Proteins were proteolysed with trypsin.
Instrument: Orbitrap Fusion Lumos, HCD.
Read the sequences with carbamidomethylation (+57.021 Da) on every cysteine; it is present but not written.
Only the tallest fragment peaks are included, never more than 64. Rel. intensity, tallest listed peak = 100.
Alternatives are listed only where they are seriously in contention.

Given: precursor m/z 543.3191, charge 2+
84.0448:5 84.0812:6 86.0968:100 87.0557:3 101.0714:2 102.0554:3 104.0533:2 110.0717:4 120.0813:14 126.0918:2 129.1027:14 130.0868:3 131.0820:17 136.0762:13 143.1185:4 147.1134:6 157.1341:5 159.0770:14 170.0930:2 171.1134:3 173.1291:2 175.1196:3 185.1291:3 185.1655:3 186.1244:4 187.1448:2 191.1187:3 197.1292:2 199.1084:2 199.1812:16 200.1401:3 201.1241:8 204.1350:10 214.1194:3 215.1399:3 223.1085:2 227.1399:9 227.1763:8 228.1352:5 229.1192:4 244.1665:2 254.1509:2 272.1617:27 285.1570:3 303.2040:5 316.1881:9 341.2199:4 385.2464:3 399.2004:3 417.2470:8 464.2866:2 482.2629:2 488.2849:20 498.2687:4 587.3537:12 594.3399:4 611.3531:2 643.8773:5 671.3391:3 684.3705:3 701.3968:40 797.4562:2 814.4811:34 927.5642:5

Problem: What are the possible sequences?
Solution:
#1 SAILNVANVGK: very high, 99%

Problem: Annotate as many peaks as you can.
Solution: 147.1134 y1 +K | 204.1350 y2 +G | 303.2040 y3 +V | 417.2470 y4 +N | 488.2849 y5 +A | 587.3537 y6 +V | 701.3968 y7 +N | 814.4811 y8 +L | 927.5642 y9 +I | 464.2866 y9^2 | 159.0770 b2 +SA | 272.1617 b3 +I | 385.2464 b4 +L | 129.1027 y1-H2O | 130.0868 y1-NH3 | 186.1244 y2-H2O | 684.3705 y7-NH3 | 797.4562 y8-NH3 | 254.1509 b3-H2O | 482.2629 b5-NH3 | 131.0820 a2 | 244.1665 a3 | 143.1185 internal VA-CO | 157.1341 internal AI-CO | 171.1134 internal VA | 185.1291 internal AI | 199.1812 internal IL-CO | 200.1401 internal LN-CO | 214.1194 internal NV | 227.1763 internal IL | 228.1352 internal LN | 285.1570 internal NVA | 341.2199 internal ILN | 399.2004 internal NVAN | 84.0812 imm. K-NH3 | 86.0968 imm. L/I | 87.0557 imm. N

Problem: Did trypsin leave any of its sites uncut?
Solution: No.